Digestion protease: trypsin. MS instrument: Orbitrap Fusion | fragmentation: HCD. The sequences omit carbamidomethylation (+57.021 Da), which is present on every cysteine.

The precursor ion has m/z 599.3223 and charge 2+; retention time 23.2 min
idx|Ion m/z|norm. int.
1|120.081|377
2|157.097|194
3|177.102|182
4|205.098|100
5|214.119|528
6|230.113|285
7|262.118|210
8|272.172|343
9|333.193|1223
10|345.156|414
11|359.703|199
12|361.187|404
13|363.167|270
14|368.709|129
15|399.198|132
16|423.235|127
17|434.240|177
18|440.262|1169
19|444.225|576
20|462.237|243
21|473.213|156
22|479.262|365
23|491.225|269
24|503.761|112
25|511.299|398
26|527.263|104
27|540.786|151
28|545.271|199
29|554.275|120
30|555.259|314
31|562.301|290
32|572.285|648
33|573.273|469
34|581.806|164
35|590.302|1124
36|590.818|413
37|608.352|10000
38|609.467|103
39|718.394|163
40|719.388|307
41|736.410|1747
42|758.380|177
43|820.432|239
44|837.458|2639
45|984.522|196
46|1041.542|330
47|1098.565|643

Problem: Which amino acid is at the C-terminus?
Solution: It is arginine (R).

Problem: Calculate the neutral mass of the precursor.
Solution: Mass (neutral) 1196.630 Da, computed as (m/z − 1.00728) × 2.

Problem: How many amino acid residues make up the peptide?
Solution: Number of residues: 12.

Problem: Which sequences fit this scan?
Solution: VGGFTQPAPAPR (99%)

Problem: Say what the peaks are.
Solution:
  120.081 immonium F
  157.097 b2
  177.102 GF-CO internal
  205.098 GF internal
  214.119 b3
  230.113 TQ internal
  262.118 GGF internal
  272.172 y2
  333.193 a4
  361.187 b4
  363.167 GGFT internal
  368.709 y7++
  423.235 y4-NH3
  434.240 a5
  440.262 y4
  444.225 b5-H2O
  462.237 b5
  511.299 y5
  540.786 y11-H2O++
  572.285 b6-H2O
  573.273 b6-NH3
  608.352 y6
  719.388 y7-NH3
  736.410 y7
  758.380 b8
  820.432 y8-NH3
  837.458 y8
  984.522 y9
  1041.542 y10
  1098.565 y11

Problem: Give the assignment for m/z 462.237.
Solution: For m/z 462.237, the assignment is b5: the first 5 residues (VGGFT), charge 1+.